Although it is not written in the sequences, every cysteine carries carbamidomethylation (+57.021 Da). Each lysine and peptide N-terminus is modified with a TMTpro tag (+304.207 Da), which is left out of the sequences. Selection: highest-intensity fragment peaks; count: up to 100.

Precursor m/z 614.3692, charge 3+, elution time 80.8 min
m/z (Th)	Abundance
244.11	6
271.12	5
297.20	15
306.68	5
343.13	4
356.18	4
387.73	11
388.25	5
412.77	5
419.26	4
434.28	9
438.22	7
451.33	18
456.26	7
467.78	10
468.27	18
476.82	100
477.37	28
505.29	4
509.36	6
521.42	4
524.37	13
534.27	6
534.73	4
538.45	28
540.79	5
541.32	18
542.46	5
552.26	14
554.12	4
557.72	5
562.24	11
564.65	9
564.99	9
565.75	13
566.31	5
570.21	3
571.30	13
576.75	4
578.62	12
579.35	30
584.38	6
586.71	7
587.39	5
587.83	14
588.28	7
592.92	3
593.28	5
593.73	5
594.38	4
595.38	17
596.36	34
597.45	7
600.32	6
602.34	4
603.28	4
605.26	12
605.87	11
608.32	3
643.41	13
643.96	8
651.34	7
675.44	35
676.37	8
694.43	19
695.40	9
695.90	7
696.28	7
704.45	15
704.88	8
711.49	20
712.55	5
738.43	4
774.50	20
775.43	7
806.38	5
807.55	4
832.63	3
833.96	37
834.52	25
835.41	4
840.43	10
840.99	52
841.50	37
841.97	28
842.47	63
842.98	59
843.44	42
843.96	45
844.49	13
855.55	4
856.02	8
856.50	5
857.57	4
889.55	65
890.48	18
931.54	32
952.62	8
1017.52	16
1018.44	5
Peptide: EAGLVDQIVAPLRR
Estimated probability: 99%
Modifications: only the fixed ones | Intensity explained: 34% | Cleavages seen: 10 of 13 | Protein: Transcriptional regulator, MerR family (KY5_1112c, A0A291Q2Z2) | Protein positions: 196-209
Assigned peaks:
mz,ion
541.32,y4
711.49,y6
412.77,y7++
952.62,y8
476.82,y8++
704.45,y13++
434.28,b1
505.29,b2
562.24,b3
675.44,b4
774.50,b5
889.55,b6
1017.52,b7
565.75,b8++
833.96,b13++
524.37,y4-NH3
595.38,y5-NH3
694.43,y6-NH3
542.46,y4 13C
676.37,b4 13C
695.40,y6-NH3 13C
712.55,y6 13C
775.43,b5 13C
890.48,b6 13C
1018.44,b7 13C

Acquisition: Species of origin: Streptomyces formicae. Conditions of this sample: material: whole-cell biomass; medium: SFM agar; time: 5 days growth. The digesting enzyme was trypsin. The peptide ions were fragmented by CID; the mass spectrometer was Orbitrap Eclipse. Fragment tolerance: 0.5 m/z.